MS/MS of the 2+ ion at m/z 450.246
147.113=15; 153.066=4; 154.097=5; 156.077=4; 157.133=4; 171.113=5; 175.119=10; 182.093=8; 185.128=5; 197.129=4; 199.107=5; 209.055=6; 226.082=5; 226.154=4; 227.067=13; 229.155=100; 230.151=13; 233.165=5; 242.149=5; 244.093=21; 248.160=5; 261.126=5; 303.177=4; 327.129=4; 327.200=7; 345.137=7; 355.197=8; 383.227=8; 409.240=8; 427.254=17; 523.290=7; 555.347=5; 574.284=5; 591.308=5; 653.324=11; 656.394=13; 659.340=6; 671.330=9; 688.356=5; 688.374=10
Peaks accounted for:
- y(2) +PL, 229.155
- y(4) +PT, 427.254
- y(5) +K, 555.347
- y(6) +T, 656.394
- b(2) +DQ, 244.093
- b(3) +T, 345.137
- b(6) +KPT, 671.330
- y(4)-H2O, 409.240
- b(2)-H2O, 226.082
- b(2)-NH3, 227.067
- b(3)-H2O, 327.129
- b(6)-H2O, 653.324
- int(PT-CO), 171.113
- int(PT), 199.107
- int(KP), 226.154
- int(TKP), 327.200
Shortlist:
#1 DQTKPTPL - 0.98
Formula: C39H66N10O14
Monoisotopic mass: 898.4760 Da
Explained intensity: 60%
Bond coverage: 4 of 7
Protein: U4/U6 small nuclear ribonucleoprotein Prp3 (PRPF3, O43395)
Observed mass: 898.477 Da

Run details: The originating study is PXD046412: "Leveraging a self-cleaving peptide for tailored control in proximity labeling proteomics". Sample: Homo sapiens. Recorded for this sample: material: cells; extract: streptavidin pull-down of biotinylated proteins. The sample was digested using trypsin. The mass spectrometer used for acquisition was Q Exactive HF. Charge deconvolution was applied to those fragments whose charge was readable.